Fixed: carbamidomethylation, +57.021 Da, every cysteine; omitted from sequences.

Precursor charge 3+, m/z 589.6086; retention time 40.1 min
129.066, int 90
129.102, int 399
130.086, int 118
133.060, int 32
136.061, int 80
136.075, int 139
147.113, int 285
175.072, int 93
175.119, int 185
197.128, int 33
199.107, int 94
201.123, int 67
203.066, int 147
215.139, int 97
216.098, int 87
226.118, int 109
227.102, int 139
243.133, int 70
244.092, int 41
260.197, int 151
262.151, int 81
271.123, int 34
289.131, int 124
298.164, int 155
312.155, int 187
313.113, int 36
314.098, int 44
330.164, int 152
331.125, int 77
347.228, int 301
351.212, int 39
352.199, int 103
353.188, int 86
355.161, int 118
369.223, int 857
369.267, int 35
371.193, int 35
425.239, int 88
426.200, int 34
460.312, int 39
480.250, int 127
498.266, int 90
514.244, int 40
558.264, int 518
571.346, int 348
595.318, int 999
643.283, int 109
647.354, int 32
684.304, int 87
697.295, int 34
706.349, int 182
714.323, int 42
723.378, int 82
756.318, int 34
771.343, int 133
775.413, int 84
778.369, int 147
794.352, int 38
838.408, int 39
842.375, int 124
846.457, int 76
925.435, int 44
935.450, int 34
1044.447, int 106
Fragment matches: 175.12 y1, 369.22 y3, 498.27 y4, 595.32 y5, 298.16 y5 2+, 723.38 y6, 838.41 y7, 925.44 y8, 289.13 b2, 514.24 b4, 643.28 b5, 714.32 b6, 771.34 b7, 842.38 b8, 1044.45 b10, 351.21 y3-H2O, 352.20 y3-NH3, 706.35 y6-NH3, 353.19 y6-H2O 2+, 271.12 b2-H2O, 697.30 b6-NH3, 129.07 internal-AG, 175.07 internal-SD-CO, 199.11 internal-PE-CO, 203.07 internal-SD, 216.10 internal-GAS, 226.12 internal-PQ, 227.10 internal-PE, 244.09 internal-DQ, 313.11 internal-SDQ-H2O, 331.13 internal-SDQ, 355.16 internal-PQE, 426.20 internal-PQEA
ID: KCPQEAGASDQPEPPR
Reliability: 0.99
PTMs: only the fixed ones
Theoretical neutral mass: 1765.8053 Da
Intensity explained: 54%
Measured neutral mass: 1765.804 Da
Order not shown by the fragments: K1-C2, P3-Q4

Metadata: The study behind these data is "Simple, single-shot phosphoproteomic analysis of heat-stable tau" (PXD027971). The study's record names Macaca mulatta and Rattus norvegicus. Digested with trypsin. MS/MS acquired on Q Exactive.